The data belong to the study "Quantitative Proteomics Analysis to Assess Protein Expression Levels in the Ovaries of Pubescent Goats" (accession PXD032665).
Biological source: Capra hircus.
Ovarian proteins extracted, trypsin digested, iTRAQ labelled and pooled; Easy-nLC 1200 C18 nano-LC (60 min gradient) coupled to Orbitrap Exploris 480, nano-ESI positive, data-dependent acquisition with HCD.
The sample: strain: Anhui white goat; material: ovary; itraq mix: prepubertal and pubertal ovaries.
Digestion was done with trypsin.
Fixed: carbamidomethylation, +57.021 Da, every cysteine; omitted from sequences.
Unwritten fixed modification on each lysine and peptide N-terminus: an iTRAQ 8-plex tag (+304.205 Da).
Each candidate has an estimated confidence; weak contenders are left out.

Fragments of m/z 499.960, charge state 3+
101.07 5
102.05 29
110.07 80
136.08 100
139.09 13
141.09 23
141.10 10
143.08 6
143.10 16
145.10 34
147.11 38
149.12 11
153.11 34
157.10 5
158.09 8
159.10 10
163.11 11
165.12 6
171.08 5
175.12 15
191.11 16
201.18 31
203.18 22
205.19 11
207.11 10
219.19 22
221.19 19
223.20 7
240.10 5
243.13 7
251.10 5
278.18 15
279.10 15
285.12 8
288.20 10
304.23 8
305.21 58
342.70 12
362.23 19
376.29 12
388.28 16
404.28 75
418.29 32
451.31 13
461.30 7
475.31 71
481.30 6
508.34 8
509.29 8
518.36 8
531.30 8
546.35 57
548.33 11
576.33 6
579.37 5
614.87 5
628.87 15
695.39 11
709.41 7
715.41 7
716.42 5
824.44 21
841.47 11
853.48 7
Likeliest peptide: IHEVAVQELR, 0.98
Molecular formula: C59[13C]7H112N19[15N]O19; Theoretical neutral mass: 1496.8618 Da; Intensity explained: 18%; Bond coverage: 6 of 9; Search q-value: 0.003; Precursor neutral mass: 1496.858 Da; Order taken from the database: A5-E8
Peak identities:
101.07 immonium Q
102.05 immonium E
110.07 immonium H
158.09 y1-NH3
175.12 y1
278.18 b2^2
288.20 y2
342.70 b3^2
418.29 b1
715.41 y6